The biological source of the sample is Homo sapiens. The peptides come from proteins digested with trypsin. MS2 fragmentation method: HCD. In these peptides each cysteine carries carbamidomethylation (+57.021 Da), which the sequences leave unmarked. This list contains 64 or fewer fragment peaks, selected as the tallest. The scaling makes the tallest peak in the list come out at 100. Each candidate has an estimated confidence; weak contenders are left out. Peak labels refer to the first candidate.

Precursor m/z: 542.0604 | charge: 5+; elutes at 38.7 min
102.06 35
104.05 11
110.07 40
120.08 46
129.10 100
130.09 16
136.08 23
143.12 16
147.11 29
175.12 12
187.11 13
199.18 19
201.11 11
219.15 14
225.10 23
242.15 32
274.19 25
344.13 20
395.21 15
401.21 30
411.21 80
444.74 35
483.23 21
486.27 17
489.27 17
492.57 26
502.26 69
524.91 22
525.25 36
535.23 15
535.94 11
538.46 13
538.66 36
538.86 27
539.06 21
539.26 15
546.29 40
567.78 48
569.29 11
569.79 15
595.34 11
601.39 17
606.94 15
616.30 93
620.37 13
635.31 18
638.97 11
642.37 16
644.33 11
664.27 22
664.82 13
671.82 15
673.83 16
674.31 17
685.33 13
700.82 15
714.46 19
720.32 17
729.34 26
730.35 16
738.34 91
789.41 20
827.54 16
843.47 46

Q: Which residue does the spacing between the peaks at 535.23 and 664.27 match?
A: Measured gap 129.04 versus residue mass 129.04: a match to glutamate (E).

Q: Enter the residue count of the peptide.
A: Length: 24 residues.

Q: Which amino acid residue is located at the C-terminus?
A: Lysine (K)

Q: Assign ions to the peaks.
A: y1 +K 147.11, y5 489.27, y6 +G 546.29, y8 +DK 789.41, y8++ 395.21, y9++ +V 444.74, y10++ +D 502.26, y11++ +M 567.78, y18+++ 638.97, b2 +HS 225.10, b4 +YF 535.23, b5 +E 664.27, b10++ 616.30, b10+++ 411.21, b11++ +D 673.83, b12++ +E 738.34, b12+++ 492.57, b13+++ +P 524.91, b15+++ +MD 606.94, y1-H2O 129.10, y1-NH3 130.09, y13-H2O++ 671.82, b11-H2O++ 664.82, b12-H2O++ 729.34, p-H2O^5 538.46, p-NH3^5 538.66, internal PMD 344.13, imm(E) 102.06, imm(M) 104.05, imm(H) 110.07, imm(F) 120.08, imm(Y) 136.08, b13+++ iso1 525.25, p-NH3^5 iso1 538.86, p-NH3^5 iso2 539.06, p-NH3^5 iso3 539.26

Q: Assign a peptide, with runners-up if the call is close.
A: HSYFEKPKVDDEPMDVDKGPGSTK (0.99)